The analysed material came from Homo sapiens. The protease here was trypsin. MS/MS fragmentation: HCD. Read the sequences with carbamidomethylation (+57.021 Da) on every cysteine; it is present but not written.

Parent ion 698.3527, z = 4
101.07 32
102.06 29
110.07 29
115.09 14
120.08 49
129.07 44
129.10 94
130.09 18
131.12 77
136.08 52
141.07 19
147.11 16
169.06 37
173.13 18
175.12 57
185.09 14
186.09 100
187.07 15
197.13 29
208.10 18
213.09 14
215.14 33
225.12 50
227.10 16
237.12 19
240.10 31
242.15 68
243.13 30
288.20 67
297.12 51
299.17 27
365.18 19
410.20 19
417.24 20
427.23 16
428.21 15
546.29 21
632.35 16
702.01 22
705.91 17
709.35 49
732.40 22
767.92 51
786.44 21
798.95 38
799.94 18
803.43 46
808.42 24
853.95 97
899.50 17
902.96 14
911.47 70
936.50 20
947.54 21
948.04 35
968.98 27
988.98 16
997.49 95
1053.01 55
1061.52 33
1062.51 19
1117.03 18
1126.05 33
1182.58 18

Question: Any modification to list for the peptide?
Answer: The answer is no.

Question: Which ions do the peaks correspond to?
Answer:
- y1 +R, 175.12
- y2 +L, 288.20
- y3 +E, 417.24
- y4 +E, 546.29
- y5 +Y, 709.35
- y6 +V, 808.42
- y7 +K, 936.50
- y11²⁺, 732.40
- y12²⁺ +A, 767.92
- y13²⁺ +A, 803.43
- y14²⁺ +T, 853.95
- y15²⁺ +D, 911.47
- y16²⁺ +D, 968.98
- y17²⁺ +G, 997.49
- y18²⁺ +Q, 1061.52
- y19²⁺ +E, 1126.05
- y20²⁺ +L, 1182.58
- b2 +LQ, 242.15
- b3 +G, 299.17
- b4 +Q, 427.23
- y15-NH3²⁺, 902.96
- y17-NH3²⁺, 988.98
- y18-NH3²⁺, 1053.01
- y19-H2O²⁺, 1117.03
- b2-NH3, 225.12
- b4-NH3, 410.20
- int. QG, 186.09
- int. LE-CO, 215.14
- int. LE, 243.13
- int. GQLE, 428.21
- Q immonium, 101.07
- E immonium, 102.06
- Y immonium, 136.08

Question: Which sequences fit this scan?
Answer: LQGQLEQGDDTAAERLEKVYEELR (confident, 99%)

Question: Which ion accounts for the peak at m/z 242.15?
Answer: m/z 242.15 is b2: the first 2 residues (LQ), charge 1+.

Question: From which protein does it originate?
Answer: ATP-binding cassette sub-family F member 1 (ABCF1, Q8NE71), residues 397 to 420.